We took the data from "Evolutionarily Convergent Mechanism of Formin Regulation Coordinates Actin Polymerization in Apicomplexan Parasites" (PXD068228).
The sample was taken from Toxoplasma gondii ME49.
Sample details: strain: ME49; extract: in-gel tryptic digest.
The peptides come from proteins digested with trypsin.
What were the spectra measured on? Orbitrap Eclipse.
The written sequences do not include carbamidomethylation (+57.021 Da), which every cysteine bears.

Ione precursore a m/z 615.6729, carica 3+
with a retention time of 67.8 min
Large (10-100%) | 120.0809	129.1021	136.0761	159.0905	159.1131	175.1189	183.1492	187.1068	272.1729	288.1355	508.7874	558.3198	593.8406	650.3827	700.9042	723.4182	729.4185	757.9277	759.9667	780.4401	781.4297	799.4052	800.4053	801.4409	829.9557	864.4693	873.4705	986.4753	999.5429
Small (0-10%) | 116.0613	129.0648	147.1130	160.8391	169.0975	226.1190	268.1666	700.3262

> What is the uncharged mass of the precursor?
Applying (m/z − 1.00728) × 3 yields 1843.997 Da.

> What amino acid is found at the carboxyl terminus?
Arginine (R)

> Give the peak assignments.
mz,ion
175.1189,y1
508.7874,y9 2+
558.3198,y10 2+
593.8406,y11 2+
650.3827,y12 2+
700.9042,y13 2+
729.4185,y14 2+
757.9277,y15 2+
801.4409,y16 2+
829.9557,y17 2+
873.4705,y18 2+
187.1068,b2
999.5429,y9-NH3
864.4693,y18-H2O 2+
169.0975,b2-H2O
226.1190,b3-H2O
159.1131,a2
268.1666,internal AVP
120.0809,imm F

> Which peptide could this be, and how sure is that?
1. VSGSGGTLAVPSLRPSFGR: secure

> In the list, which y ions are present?
y1, y9, y10, y11, y12, y13, y14, y15, y16, y17 and y18.

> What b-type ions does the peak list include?
b2.

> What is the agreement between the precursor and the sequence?
Compared with the calculated m/z (615.6708), the error amounts to +3.5 ppm.

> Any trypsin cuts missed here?
No.